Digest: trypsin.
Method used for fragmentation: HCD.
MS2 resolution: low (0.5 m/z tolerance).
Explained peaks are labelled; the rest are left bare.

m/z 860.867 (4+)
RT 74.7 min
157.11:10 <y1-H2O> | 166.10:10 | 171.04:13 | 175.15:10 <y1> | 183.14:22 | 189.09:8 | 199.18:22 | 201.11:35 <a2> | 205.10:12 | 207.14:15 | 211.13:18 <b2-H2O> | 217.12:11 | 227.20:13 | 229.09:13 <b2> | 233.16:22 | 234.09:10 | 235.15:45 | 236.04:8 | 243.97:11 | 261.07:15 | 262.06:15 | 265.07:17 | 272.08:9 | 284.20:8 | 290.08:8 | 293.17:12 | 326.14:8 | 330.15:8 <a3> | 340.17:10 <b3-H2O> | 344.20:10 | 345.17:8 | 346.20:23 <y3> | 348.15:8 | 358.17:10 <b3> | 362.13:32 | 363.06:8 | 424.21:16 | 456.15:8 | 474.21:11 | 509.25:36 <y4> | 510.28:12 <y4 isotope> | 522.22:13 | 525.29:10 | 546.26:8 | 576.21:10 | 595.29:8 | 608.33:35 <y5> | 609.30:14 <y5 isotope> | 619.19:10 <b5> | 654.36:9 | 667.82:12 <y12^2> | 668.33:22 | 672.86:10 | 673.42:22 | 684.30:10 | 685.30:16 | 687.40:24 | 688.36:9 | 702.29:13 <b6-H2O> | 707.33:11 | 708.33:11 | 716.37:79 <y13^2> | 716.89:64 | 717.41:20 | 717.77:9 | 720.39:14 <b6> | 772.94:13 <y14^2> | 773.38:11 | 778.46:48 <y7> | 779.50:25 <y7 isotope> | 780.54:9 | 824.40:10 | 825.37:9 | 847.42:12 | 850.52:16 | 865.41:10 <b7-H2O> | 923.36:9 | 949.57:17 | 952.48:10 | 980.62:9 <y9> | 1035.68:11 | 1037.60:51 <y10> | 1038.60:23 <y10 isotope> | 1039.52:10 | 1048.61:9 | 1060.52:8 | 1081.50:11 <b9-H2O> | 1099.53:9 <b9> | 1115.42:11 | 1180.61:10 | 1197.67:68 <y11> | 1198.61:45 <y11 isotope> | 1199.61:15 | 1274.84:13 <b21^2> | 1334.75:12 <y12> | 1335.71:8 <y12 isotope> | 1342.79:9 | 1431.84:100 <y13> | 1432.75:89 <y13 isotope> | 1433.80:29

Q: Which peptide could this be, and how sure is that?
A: EVEC[+57.0215]TTYSEIC[+57.0215]TMEYIPHC[+57.0215]GSDGIVYGNR, secure, 99%

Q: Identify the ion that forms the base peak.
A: m/z 1431.84 is identified as y13, representing the last 13 residues (PHCGSDGIVYGNR), charge 1+.

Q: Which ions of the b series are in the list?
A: b2, b3, b5, b6, b9 and b21.